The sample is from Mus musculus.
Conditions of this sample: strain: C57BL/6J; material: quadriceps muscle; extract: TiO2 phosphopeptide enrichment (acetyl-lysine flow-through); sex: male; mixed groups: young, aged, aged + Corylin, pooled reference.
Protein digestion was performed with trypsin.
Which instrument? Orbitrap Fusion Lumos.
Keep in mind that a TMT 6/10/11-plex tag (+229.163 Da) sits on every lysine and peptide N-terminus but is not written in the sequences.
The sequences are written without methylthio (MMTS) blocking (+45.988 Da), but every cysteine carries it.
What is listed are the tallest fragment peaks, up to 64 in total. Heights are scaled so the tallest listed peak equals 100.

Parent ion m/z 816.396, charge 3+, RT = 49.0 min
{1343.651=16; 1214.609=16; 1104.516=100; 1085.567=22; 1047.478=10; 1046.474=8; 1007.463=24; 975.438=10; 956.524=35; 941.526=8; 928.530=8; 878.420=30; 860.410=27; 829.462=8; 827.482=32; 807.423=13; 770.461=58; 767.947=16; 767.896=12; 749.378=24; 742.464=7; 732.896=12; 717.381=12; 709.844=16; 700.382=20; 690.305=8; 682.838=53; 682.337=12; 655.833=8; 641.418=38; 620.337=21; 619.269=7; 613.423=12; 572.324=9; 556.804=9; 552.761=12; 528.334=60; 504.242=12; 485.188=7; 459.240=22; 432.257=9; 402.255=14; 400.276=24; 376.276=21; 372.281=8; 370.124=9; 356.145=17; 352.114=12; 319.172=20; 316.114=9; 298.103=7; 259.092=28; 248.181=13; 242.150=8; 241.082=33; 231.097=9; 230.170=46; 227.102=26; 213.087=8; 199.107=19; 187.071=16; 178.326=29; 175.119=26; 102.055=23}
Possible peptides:
1) GIQLEGEEEEPEEESTLGSR, confident
Intensity explained: 69%
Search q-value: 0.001
Source protein: Ryanodine receptor 1 (Ryr1, E9PZQ0)
Position in protein: 2044-2063
Taxon: Mus musculus
Precursor neutral mass: 2446.166 Da
Marked peaks:
ion	m/z
imm E	102.055
y1	175.119
int EG	187.071
int EP-CO	199.107
int EP	227.102
intact tag	230.170
int EE-CO	231.097
int EE-H2O	241.082
int IQ	242.150
int EE	259.092
int EGE-H2O	298.103
int EGE	316.114
y3	319.172
int EEP	356.145
a2	372.281
b2	400.276
y4	432.257
int EEEP	485.188
b3	528.334
y10 2+	552.761
a4	613.423
y6	620.337
b4	641.418
a5	742.464
y7	749.378
b5	770.461
b6	827.482
y8-H2O	860.410
y8	878.420
a7	928.530
b7	956.524
y9	1007.463
b8	1085.567
y10	1104.516
b9	1214.609
b10	1343.651